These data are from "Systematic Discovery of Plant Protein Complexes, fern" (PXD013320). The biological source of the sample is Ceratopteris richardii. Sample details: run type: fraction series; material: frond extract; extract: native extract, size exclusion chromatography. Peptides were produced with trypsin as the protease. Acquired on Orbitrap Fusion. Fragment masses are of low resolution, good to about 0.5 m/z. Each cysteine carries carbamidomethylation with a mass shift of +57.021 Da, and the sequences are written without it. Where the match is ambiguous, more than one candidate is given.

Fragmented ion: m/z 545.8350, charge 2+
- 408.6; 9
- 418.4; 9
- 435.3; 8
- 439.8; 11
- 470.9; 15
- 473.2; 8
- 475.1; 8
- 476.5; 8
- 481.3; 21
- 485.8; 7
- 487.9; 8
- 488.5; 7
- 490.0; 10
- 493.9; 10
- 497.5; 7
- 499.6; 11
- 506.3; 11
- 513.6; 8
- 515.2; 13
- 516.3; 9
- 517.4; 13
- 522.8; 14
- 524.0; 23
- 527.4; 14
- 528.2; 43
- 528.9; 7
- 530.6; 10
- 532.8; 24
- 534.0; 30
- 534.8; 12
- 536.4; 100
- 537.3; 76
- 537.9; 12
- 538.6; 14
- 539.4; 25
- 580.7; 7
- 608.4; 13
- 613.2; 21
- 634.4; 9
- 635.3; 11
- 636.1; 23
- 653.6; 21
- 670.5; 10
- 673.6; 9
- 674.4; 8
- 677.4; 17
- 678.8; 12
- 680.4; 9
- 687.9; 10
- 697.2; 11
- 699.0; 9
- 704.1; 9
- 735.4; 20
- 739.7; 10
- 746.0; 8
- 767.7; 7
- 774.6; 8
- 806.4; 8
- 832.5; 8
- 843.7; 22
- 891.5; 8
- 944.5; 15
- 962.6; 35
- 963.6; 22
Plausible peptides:
- KGVAINFITK (probable, 95%)
Elemental formula: C51H87N13O13 | Mass error: +0.7 ppm | Share of listed intensity explained: 22% | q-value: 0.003 | Taxon: Ceratopteris richardii | Stretches of unproven order: G2-V3, I5-I8
Peak assignments: 536.4 precursor-H2O++, 962.6 y9, 843.7 b8, 963.6 y9 13C, 735.4 y6, 944.5 b9, 806.4 y7